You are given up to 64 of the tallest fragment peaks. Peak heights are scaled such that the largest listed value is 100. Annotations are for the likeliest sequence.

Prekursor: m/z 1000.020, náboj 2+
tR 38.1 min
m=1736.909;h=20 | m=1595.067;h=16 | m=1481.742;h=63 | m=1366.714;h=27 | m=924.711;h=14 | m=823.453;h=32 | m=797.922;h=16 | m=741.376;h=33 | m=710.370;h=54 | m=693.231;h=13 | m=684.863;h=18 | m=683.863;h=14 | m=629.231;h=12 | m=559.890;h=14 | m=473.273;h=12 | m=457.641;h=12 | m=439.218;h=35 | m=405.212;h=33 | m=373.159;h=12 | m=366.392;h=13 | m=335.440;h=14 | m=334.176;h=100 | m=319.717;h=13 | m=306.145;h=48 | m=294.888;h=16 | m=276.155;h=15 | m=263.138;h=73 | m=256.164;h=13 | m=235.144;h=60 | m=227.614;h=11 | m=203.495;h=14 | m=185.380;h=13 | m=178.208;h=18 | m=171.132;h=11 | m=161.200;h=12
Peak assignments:
276.155 → y2 +EK
439.218 → y3 +Y
710.370 → y6 +GTI
823.453 → y7 +I
1366.714 → y13
683.863 → y13^2+
1481.742 → y14 +N[+0.9840]
741.376 → y14^2+
797.922 → y15^2+ +L
1736.909 → y17 +AA
263.138 → b2 +VY
334.176 → b3 +A
405.212 → b4 +A
235.144 → a2
256.164 → int. AAL
306.145 → int. YAA
Rank 1: VYAALN[+0.9840]GGSDKVIGTIYEK, probability 0.99
Modified residues: deamidation on N6
Molecular formula: C90H143N21O30
Monoisotopic mass: 1998.0310 Da
Share of listed intensity explained: 71%
Backbone bonds with an ion: 9 of 18
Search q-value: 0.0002
Protein's organism: Flavobacterium johnsoniae
Precursor neutral mass: 1998.025 Da

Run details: The sample derives from Flavobacterium johnsoniae UW101. Cleaved with trypsin. Data acquired on Orbitrap Fusion Lumos.